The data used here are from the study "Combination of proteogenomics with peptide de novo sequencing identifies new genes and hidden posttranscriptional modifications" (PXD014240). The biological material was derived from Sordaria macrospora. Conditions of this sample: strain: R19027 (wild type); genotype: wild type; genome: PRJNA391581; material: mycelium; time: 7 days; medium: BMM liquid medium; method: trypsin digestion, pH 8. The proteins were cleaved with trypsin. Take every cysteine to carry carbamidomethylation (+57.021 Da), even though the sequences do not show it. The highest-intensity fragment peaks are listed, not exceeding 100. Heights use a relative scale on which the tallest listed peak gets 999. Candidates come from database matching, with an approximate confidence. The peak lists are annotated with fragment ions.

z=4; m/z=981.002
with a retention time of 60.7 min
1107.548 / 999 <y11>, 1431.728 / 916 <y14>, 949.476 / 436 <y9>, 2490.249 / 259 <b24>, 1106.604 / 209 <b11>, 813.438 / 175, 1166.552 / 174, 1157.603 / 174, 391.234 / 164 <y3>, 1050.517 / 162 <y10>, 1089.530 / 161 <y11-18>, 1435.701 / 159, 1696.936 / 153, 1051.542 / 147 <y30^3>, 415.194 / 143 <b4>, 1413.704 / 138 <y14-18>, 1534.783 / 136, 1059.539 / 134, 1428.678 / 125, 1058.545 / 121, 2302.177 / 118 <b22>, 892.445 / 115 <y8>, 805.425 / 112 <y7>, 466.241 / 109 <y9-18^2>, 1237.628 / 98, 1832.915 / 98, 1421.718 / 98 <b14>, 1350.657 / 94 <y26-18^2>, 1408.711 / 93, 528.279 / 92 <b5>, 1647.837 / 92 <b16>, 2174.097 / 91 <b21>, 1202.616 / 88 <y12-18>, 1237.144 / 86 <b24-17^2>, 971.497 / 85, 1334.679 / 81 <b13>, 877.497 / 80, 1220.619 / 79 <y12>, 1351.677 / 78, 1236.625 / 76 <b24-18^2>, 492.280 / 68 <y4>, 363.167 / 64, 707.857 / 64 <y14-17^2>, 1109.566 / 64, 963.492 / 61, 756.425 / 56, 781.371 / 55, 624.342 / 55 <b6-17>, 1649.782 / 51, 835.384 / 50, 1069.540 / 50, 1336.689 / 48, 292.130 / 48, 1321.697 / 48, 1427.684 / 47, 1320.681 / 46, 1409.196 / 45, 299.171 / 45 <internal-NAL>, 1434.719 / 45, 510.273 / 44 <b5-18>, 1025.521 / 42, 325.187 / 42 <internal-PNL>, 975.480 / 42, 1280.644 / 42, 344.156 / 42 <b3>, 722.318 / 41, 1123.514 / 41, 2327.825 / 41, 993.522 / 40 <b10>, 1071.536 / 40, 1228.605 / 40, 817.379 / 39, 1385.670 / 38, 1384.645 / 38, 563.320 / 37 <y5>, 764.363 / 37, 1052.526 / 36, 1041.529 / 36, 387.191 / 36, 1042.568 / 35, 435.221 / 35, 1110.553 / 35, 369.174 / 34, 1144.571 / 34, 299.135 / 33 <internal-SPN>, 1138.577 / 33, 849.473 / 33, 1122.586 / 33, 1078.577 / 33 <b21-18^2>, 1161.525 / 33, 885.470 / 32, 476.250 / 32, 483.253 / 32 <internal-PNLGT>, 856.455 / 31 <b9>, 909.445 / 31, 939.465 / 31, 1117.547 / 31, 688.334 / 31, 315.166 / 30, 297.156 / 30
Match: TQNALLGASHLPMSPEKTPSLQTSPNLGTGSNQATFPK - very strong
Elemental formula: C169H274N48O57S
Theoretical neutral mass: 3919.9738 Da
Cleavages seen: 22 of 37
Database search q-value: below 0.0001
Taxon: Sordaria macrospora
Observed mass: 3919.979 Da
Order taken from the database: T1-N3, L6-A8, P12-M13, P15-E16, K17-L21, T23-S24, P25-N26, N32-Q33, F36-K38
Likely interfering peptide: GASVIVNYVSSAGPANEVVK (2+), giving 315.166 -> b4, 756.425 -> y7, 1058.545 -> y11, 1320.681 -> y13, 1434.719 -> y14